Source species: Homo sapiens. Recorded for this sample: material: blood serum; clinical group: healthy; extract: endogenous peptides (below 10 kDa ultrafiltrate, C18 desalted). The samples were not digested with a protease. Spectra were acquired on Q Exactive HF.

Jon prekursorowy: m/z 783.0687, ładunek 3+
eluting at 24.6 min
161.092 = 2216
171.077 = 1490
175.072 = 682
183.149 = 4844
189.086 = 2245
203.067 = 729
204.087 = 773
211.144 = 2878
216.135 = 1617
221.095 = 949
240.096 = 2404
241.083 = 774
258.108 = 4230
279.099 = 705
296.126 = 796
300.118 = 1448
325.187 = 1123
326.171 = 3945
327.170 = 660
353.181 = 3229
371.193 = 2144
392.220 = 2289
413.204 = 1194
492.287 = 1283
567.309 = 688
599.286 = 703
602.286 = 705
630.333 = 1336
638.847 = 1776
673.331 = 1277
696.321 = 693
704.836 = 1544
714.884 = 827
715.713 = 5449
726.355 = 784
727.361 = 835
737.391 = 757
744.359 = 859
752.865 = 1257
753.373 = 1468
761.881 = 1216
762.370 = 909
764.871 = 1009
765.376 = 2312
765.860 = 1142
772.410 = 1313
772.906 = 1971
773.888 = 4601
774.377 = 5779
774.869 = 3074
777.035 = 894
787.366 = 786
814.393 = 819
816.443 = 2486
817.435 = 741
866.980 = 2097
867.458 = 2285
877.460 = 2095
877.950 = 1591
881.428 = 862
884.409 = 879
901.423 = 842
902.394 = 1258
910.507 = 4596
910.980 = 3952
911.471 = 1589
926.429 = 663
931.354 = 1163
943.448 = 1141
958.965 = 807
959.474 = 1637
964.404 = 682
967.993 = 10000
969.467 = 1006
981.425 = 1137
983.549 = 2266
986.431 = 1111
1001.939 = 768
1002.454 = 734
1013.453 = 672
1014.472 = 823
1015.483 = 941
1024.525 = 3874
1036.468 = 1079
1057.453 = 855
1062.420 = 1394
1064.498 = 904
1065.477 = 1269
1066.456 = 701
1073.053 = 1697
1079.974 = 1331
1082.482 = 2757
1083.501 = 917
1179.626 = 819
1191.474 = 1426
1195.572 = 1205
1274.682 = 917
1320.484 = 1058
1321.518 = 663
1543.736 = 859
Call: SDPLDSTSAQAGEGVQRKKPLY
Probability: 0.90
Other contenders: nothing close
Modifications: none
Chemical formula: C100H163N29O36
Precursor error: +1.2 ppm
Share of listed intensity explained: 21%
Bond coverage: 7 of 21
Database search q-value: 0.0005
Protein: Docking protein 1 (DOK1, Q99704)
Position in protein: 316-337
Precursor neutral mass: 2346.184 Da
Matched peaks: y3 (392.220); y15²⁺ (816.443); y16²⁺ (866.980); y18²⁺ (967.993); y19²⁺ (1024.525); y20²⁺ (1073.053); y20³⁺ (715.713); b2 (203.067); b3 (300.118); b4 (413.204); b10 (1002.454); y18-NH3²⁺ (959.474); a2 (175.072)